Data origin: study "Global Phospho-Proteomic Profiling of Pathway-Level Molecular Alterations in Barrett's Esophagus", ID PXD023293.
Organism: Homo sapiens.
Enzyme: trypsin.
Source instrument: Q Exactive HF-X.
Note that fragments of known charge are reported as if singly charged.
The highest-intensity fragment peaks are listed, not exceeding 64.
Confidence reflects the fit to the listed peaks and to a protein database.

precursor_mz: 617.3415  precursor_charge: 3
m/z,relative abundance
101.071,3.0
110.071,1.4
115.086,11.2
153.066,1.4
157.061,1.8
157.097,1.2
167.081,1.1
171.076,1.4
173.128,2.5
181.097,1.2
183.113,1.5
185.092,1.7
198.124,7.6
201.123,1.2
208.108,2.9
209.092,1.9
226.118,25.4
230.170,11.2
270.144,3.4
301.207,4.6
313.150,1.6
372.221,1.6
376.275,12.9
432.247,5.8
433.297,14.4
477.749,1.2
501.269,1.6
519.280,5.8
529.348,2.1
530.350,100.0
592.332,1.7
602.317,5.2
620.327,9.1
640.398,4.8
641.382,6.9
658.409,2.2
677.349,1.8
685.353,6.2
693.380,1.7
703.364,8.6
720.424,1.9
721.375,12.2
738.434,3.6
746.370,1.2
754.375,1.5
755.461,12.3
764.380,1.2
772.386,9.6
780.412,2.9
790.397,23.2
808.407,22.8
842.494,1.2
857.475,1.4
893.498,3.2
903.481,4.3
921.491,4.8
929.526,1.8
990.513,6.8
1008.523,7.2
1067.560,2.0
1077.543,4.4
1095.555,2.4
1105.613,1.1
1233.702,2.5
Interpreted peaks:
* 376.275 = y1
* 433.297 = y2
* 530.350 = y3
* 658.409 = y4
* 755.461 = y5
* 842.494 = y6
* 929.526 = y7
* 301.207 = b1
* 432.247 = b2
* 519.280 = b3
* 620.327 = b4
* 721.375 = b5
* 808.407 = b6
* 921.491 = b7
* 1008.523 = b8
* 1095.555 = b9
* 640.398 = y4-H2O
* 641.382 = y4-NH3
* 738.434 = y5-NH3
* 501.269 = b3-H2O
* 602.317 = b4-H2O
* 703.364 = b5-H2O
* 790.397 = b6-H2O
* 903.481 = b7-H2O
* 990.513 = b8-H2O
* 1077.543 = b9-H2O
* 592.332 = a4
* 693.380 = a5
* 780.412 = a6
* 893.498 = a7
* 1067.560 = a9
* 157.097 = int(SP-CO)
* 167.081 = int(SP-H2O)
* 173.128 = int(SI-CO)
* 183.113 = int(SI-H2O)
* 185.092 = int(SP)
* 198.124 = int(PQ-CO)
* 201.123 = int(SI)
* 226.118 = int(PQ)
* 313.150 = int(SPQ)
* 101.071 = immonium Q
* 230.170 = intact tag
Best match: [TMT6plex]-AMSTTSISSPQPGK[TMT6plex] - firm
Modifications: a TMT 6/10/11-plex tag on the N-terminus and a TMT 6/10/11-plex tag on K14; Elemental formula: C73[13C]8H138N18[15N]2O26S; Precursor mass error: +0.3 ppm; Explained intensity: 86%; Protein's organism: Homo sapiens; Measured neutral mass: 1849.003 Da